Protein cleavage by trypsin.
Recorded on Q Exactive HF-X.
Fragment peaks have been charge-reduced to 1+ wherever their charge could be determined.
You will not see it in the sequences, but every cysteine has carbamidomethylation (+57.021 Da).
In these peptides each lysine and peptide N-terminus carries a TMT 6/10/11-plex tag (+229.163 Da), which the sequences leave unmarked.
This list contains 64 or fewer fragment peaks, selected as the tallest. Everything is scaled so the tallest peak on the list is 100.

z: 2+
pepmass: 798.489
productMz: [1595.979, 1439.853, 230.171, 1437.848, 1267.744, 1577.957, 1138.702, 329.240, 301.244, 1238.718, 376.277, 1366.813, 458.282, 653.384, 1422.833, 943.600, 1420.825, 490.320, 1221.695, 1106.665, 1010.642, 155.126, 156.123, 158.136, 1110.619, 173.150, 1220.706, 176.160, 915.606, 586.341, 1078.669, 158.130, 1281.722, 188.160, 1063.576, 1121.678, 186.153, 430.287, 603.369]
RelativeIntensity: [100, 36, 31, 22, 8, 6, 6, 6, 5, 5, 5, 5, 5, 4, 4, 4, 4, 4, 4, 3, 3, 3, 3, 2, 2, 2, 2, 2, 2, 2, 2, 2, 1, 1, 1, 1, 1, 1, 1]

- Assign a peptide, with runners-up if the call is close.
  VEQKYNK (confidence 0.99)

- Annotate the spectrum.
  230.171	cleaved tag
301.244	a1
329.240	b1
376.277	y1
430.287	a2
458.282	b2
490.320	y2
586.341	b3
653.384	y3
915.606	a4
943.600	b4
1010.642	y4
1078.669	a5
1106.665	b5
1121.678	y5-NH3
1138.702	y5
1220.706	b6
1267.744	y6
1595.979	precursor

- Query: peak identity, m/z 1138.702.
  The peak at m/z 1138.702 is assigned to y5, which represents the last 5 residues (QKYNK), charge 1+.